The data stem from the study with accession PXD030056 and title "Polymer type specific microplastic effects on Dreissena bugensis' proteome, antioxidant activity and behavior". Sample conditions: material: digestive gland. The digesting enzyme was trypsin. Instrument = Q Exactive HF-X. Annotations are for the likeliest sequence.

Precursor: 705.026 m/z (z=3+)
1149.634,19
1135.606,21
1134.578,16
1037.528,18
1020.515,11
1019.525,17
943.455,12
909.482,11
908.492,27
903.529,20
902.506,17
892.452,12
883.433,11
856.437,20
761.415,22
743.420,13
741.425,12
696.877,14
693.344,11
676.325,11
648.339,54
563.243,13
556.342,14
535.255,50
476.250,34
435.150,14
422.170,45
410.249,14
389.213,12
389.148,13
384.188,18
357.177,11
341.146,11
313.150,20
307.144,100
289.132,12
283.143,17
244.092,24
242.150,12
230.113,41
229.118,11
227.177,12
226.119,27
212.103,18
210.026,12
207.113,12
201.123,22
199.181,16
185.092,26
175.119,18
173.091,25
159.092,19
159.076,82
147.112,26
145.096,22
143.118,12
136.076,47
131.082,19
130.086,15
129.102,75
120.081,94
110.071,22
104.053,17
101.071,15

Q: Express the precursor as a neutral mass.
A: It is 2112.056 Da, since (m/z − 1.00728) × 3 gives that value.

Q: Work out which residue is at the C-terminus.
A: Lysine, symbol K.

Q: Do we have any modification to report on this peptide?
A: Yes (carbamidomethylation on C18).

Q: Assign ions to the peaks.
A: 101.071 is imm Q | 120.081 is imm F | 129.102 is y1-H2O | 130.086 is y1-NH3 | 131.082 is a2 | 145.096 is int(AT-CO) | 147.112 is y1 | 159.076 is b2 | 173.091 is int(AT) | 199.181 is int(LL-CO) | 201.123 is int(LD-CO) | 212.103 is b3-H2O | 227.177 is int(LL) | 229.118 is int(LD) | 230.113 is b3 | 242.150 is int(LQ) | 289.132 is y2-H2O | 307.144 is y2 | 313.150 is b4-H2O | 384.188 is b5-H2O | 389.148 is int(LDC(cam)) | 422.170 is y3 | 435.150 is int(FGDD) | 535.255 is y4 | 648.339 is y5 | 696.877 is y11^2 | 743.420 is y6-H2O | 761.415 is y6 | 856.437 is y14^2 | 883.433 is y15-NH3^2 | 908.492 is y7 | 1019.525 is y8-NH3 | 1149.634 is y9

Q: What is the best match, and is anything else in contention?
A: TGATAFGDDKLQFLLLDC(cam)K
Conf.: almost certain, 99%

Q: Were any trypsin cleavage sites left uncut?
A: The missed-cleavage count is 1, with no cut after K10.